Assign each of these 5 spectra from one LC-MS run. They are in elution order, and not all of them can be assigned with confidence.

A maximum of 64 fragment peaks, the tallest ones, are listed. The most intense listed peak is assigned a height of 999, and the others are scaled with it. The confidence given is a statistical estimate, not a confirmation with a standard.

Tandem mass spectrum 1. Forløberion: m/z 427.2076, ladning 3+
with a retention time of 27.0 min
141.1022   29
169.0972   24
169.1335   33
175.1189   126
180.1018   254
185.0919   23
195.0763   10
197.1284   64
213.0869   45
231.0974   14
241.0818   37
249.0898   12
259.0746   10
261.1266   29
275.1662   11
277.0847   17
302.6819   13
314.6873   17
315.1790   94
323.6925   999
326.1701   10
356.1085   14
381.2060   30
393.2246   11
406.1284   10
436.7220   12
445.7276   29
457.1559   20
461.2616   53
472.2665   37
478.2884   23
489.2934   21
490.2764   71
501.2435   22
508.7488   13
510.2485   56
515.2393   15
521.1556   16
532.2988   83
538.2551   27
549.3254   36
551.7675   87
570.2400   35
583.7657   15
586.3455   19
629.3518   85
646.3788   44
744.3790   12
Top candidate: LM(+15.99)EEDPAFRR 0.99
Elemental formula: C54H86N16O18S
Residues the ladder does not order: F8-R9
Peaks accounted for: 141.10: internal-PA-CO | 169.10: internal-PA | 175.12: y1 | 185.09: internal-DP-CO | 197.13: b2-CH4SO | 213.09: internal-DP | 249.09: internal-M(+15.99)E-CO | 259.07: internal-M(+15.99)E-H2O | 261.13: b2 | 275.17: y4^2+ | 277.08: internal-M(+15.99)E | 315.18: y5-NH3^2+ | 323.69: y5^2+ | 326.17: b3-CH4SO | 381.21: y6^2+ | 406.13: internal-M(+15.99)EE | 436.72: y7-H2O^2+ | 445.73: y7^2+ | 461.26: y3-NH3 | 472.27: internal-PAFR | 478.29: y3 | 501.24: y8-H2O^2+ | 510.25: y8^2+ | 521.16: internal-M(+15.99)EED | 532.30: y4-NH3 | 549.33: y4 | 551.77: y9-CH4SO^2+ | 570.24: b5-CH4SO | 583.77: y9^2+ | 629.35: y5-NH3 | 646.38: y5 | 744.38: y6-NH3

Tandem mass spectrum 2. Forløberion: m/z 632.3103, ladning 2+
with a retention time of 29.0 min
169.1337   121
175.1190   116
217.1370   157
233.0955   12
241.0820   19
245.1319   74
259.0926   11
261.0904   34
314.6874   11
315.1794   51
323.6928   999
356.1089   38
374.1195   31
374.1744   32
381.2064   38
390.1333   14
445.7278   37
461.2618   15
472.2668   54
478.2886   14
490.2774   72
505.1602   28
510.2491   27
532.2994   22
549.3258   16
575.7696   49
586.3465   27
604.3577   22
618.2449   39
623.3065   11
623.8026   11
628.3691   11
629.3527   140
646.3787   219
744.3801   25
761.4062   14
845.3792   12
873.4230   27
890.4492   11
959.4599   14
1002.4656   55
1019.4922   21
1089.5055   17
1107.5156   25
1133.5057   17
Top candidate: LMEEDPAFRR 0.99
Elemental formula: C54H86N16O17S
Residues the ladder does not order: F8-R9
Peaks accounted for: 175.12: y1 | 217.14: a2 | 233.10: internal-ME-CO | 241.08: internal-EE-H2O | 245.13: b2 | 259.09: internal-EE | 261.09: internal-ME | 315.18: y5-NH3^2+ | 323.69: y5^2+ | 356.11: internal-EED-H2O | 374.12: internal-EED | 374.17: b3 | 381.21: y6^2+ | 390.13: internal-MEE | 445.73: y7^2+ | 461.26: y3-NH3 | 472.27: internal-PAFR | 478.29: y3 | 505.16: internal-MEED | 510.25: y8^2+ | 532.30: y4-NH3 | 549.33: y4 | 575.77: y9^2+ | 618.24: b5 | 623.31: precursor-H2O^2+ | 623.80: precursor-NH3^2+ | 629.35: y5-NH3 | 646.38: y5 | 744.38: y6-NH3 | 761.41: y6 | 873.42: y7-NH3 | 890.45: y7 | 1002.47: y8-NH3 | 1019.49: y8 | 1089.51: b9 | 1133.51: y9-NH3

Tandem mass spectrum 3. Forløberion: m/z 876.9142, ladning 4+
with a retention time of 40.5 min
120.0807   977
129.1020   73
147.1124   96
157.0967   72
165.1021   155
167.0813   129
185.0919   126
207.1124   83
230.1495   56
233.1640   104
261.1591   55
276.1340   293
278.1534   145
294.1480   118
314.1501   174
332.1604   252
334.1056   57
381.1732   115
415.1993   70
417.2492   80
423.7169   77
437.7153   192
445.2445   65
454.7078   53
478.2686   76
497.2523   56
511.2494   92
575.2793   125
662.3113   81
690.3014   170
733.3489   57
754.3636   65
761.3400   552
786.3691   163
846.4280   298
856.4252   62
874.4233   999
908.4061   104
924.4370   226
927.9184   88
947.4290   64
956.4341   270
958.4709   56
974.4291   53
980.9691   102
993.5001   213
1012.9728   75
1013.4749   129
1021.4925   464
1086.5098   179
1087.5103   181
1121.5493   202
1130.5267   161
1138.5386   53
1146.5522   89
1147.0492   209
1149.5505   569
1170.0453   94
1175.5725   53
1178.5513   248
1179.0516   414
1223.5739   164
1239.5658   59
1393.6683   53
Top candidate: FRC(+57.02)PEALFQPSFLGM(+15.99)EANGIHETTYNSIMK 0.99
Elemental formula: C155H234N40O47S3
Residues the ladder does not order: F1-E5, P10-F12, M15-A17, G19-I20, E22-T23, T24-N26, S27-I28
Peaks accounted for: 120.08: imm(F) | 129.10: y1-H2O | 147.11: y1 | 157.10: internal-PS-CO | 167.08: internal-PS-H2O | 185.09: internal-PS | 233.16: internal-LF-CO | 261.16: internal-LF | 276.13: internal-FQ | 278.15: y2 | 314.15: internal-PSF-H2O | 332.16: internal-PSF | 334.11: internal-GM(+15.99)E | 381.17: b6^2+ | 437.72: b7^2+ | 445.24: internal-PSFL | 478.27: y4 | 511.25: b8^2+ | 575.28: b9^2+ | 662.31: a5 | 690.30: b5 | 733.35: a6 | 754.36: y13^2+ | 761.34: b6 | 846.43: a7 | 856.43: y7 | 874.42: b7 | 924.44: y17-CH4SO^2+ | 927.92: y16^2+ | 947.43: y17-H2O^2+ | 956.43: y17^2+ | 980.97: y18-CH4SO^2+ | 993.50: a8 | 1012.97: y18^2+ | 1013.47: y18^2+ M+1 | 1021.49: b8 | 1086.51: y9 | 1087.51: y9 M+1 | 1121.55: a9 | 1146.55: y21-CH4SO^2+ | 1147.05: y21-CH4SO^2+ M+1 | 1149.55: b9 | 1170.05: y21-NH3^2+ | 1178.55: y21^2+ | 1179.05: y21^2+ M+1 | 1223.57: y10 | 1393.67: y12

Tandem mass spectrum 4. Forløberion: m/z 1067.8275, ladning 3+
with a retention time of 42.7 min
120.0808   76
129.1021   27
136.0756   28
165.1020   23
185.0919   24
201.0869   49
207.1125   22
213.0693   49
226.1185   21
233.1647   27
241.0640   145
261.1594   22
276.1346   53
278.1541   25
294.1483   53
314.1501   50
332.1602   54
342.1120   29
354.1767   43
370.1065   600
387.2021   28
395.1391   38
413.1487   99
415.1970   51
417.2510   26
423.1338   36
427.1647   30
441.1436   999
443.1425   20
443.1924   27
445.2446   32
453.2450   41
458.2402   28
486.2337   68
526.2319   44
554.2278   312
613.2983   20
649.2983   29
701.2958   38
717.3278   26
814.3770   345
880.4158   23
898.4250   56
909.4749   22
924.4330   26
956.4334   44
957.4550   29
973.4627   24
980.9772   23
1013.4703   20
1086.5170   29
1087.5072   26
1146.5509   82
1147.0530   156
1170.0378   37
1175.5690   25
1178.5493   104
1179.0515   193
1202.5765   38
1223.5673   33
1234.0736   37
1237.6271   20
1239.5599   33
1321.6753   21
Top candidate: C(+57.02)PEALFQPSFLGM(+15.99)EANGIHETTYNSIMK 0.35; C(+57.02)PEALFQPSFLGMEANGIHETTYNSIM(+15.99)K 0.25; another sequence or form 0.40
Peaks accounted for (first sequence): 120.08: imm(F) | 129.10: y1-H2O | 136.08: imm(Y) | 278.15: y2 | 924.43: y17-CH4SO^2+ | 956.43: y17^2+ | 957.46: y8 | 1086.52: y9 | 1146.55: y21-CH4SO^2+ | 1147.05: y21-CH4SO^2+ M+1 | 1170.04: y21-NH3^2+ | 1178.55: y21^2+ | 1179.05: y21^2+ M+1 | 1223.57: y10 | 1234.07: y22-NH3^2+

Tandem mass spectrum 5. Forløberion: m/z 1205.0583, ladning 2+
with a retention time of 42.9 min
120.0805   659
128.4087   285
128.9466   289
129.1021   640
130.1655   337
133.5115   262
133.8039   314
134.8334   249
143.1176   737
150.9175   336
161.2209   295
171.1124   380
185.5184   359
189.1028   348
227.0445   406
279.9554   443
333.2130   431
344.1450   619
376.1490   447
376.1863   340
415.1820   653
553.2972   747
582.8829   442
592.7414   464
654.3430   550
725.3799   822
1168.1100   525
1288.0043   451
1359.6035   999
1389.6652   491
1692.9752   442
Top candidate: AVEDLDFFIGDEAFDATGYSVK 0.90
Elemental formula: C110H157N23O38
Residues the ladder does not order: A1-V2, E3-D4, L5-I9, G10-D15, G18-Y19, S20-K22
Peaks accounted for: 120.08: imm(F) | 129.10: y1-H2O | 143.12: a2 | 171.11: b2 | 333.21: y3 | 344.15: internal-VED | 376.19: internal-LDF | 415.18: b4 | 553.30: y5 | 654.34: y6 | 725.38: y7 | 1359.60: y13

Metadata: The peptides come from proteins digested with trypsin. The measurements were made on Orbitrap Fusion.